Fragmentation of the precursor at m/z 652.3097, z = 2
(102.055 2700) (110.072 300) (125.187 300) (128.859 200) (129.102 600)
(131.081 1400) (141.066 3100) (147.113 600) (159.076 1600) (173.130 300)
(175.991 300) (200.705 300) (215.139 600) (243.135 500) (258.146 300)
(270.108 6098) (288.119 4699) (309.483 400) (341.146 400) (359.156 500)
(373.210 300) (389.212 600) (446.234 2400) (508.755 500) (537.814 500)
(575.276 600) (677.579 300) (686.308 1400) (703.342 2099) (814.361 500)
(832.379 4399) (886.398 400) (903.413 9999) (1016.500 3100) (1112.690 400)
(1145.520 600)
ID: GTEIAEQEGNQK (99%)
Formula: C52H86N16O23
Precursor error: -0.2 ppm
Neutral mass: 1302.605 Da
Specificity: one end was not made by the enzyme
Stretches of unproven order: G1-T2, N10-Q11
Peaks accounted for:
y1	147.113
y3	389.212
y4	446.234
y5	575.276
y6	703.342
y7	832.379
y8	903.413
y9	1016.500
y9^2	508.755
b2	159.076
b3	288.119
y1-18	129.102
y2-17	258.146
y6-17	686.308
y7-18	814.361
y8-17	886.398
b2-18	141.066
b3-18	270.108
a2	131.081
int EI-28	215.139
int EI	243.135
immonium E	102.055

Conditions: Sample species: Mus musculus. Conditions of this sample: material: brain. Proteolysis was carried out with trypsin. Acquisition was done on Q Exactive.